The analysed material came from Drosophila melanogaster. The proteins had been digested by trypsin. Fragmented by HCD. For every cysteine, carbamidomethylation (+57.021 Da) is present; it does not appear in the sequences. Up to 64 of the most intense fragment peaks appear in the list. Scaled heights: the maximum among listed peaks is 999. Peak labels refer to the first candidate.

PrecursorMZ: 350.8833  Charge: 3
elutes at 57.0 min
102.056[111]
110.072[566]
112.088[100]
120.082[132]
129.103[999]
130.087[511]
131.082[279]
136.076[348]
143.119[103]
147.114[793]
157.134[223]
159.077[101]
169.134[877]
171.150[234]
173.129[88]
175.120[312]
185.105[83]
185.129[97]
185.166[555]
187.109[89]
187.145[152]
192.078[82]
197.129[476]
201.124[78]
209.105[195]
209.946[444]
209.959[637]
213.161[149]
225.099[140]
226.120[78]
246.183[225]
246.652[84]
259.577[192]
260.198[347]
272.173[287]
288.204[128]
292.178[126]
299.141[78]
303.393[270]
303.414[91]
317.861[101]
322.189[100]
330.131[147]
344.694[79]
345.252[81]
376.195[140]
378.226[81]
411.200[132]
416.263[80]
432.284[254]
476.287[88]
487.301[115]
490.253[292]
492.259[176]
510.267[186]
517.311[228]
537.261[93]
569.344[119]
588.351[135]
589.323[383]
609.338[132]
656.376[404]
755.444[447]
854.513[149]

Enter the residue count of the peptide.
Residues: 10.

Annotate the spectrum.
129.103 (y1-H2O), 169.134 (a2), 147.114 (y1), 110.072 (imm(H)), 130.087 (y1-NH3), 197.129 (b2), 755.444 (y7), 656.376 (y6), 432.284 (y4), 246.183 (y2), 854.513 (y8), 411.200 (internal VSHS), 569.344 (y5), 317.861 (y9 3+), 173.129 (y3 2+), 476.287 (y9 2+), 378.226 (y7 2+), 345.252 (y3), 344.694 (b7-H2O 2+)

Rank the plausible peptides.
1) VPVVSHSVVK (prob. 0.99)